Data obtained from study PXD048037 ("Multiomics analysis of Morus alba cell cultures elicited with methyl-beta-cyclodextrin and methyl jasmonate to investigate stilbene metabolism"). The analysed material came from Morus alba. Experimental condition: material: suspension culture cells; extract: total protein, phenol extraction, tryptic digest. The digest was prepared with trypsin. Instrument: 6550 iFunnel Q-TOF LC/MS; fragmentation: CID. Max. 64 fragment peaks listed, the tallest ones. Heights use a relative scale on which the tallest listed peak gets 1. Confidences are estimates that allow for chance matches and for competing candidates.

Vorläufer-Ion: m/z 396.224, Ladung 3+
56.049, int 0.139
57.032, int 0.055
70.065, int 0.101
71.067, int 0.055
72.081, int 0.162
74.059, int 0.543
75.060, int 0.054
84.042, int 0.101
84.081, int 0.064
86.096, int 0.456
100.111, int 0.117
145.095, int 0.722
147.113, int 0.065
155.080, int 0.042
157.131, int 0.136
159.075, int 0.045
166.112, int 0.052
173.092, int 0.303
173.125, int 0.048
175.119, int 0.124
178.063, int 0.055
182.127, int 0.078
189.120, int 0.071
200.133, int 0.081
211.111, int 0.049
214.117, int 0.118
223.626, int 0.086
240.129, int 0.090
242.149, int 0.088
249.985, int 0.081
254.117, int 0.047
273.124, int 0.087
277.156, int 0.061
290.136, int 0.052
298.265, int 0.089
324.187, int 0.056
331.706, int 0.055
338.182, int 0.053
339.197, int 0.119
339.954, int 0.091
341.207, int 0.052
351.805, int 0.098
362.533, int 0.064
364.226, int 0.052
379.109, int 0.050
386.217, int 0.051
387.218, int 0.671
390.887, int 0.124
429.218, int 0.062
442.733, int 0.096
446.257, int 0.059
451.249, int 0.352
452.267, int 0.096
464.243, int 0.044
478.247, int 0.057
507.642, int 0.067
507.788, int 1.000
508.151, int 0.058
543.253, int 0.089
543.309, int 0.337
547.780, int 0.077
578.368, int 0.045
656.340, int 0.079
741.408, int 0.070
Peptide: TALQVLDDRR (almost certain, 99%)
Modifications: none
Chemical formula: C49H87N17O17
Theoretical neutral mass: 1185.6466 Da
Explained intensity: 62%
Cleavages seen: 7 of 9
Protein: VWFA domain-containing protein (L484_023908, W9R5A0)
Measured neutral mass: 1185.650 Da
Residues whose order the peaks leave open: V5-D7
Explained peaks: 507.788 is y8²⁺, 145.095 is a2, 387.218 is y6²⁺, 74.059 is a1, 86.096 is Imm-L/I, 451.249 is y7²⁺, 543.309 is y9²⁺, 173.092 is b2, 72.081 is Imm-V, 175.119 is y1, 442.733 is y7-NH3²⁺, 543.253 is y4-H2O, 242.149 is internal LQ, 223.626 is y3²⁺, 656.340 is y5-H2O, 741.408 is b7, 429.218 is y3-NH3, 166.112 is y2²⁺, 155.080 is b2-H2O